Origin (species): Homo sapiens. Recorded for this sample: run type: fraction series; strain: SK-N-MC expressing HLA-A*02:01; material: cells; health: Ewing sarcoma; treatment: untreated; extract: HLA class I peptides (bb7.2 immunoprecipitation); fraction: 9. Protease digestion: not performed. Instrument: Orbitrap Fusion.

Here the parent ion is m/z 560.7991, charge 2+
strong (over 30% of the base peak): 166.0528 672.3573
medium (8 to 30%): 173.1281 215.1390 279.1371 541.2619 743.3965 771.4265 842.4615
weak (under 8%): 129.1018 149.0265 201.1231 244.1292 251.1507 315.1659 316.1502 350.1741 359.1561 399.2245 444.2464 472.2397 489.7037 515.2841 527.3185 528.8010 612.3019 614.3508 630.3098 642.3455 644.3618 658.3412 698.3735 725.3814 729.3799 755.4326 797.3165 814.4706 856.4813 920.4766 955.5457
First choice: SLDKDIVALM(ox) (very strong, 99%)
Modifications: oxidation on M10
Chemical formula: C48H85N11O17S
Calculated mass: 1119.5846 Da
Mass error: -0.8 ppm
Bonds covered: 7 of 9
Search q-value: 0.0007
Protein match: DNA topoisomerase 2-alpha (TOP2A, P11388)
Protein positions: 230-239
Organism: Homo sapiens
Residues the ladder does not order: S1-L2, D5-I6
Fragment annotation:
  166.05 y1
  279.14 y2
  350.17 y3
  920.48 y8
  201.12 b2
  316.15 b3
  444.25 b4
  672.36 b6
  771.43 b7
  842.46 b8
  955.55 b9
  215.14 y2-CH4SO
  856.48 y8-CH4SO
  541.26 b5-H2O
  173.13 a2
  644.36 a6
  814.47 a8
  528.80 p-CH4SO++
  244.13 DK internal
  359.16 DKD internal
  399.22 DIVA internal
  472.24 LDKD internal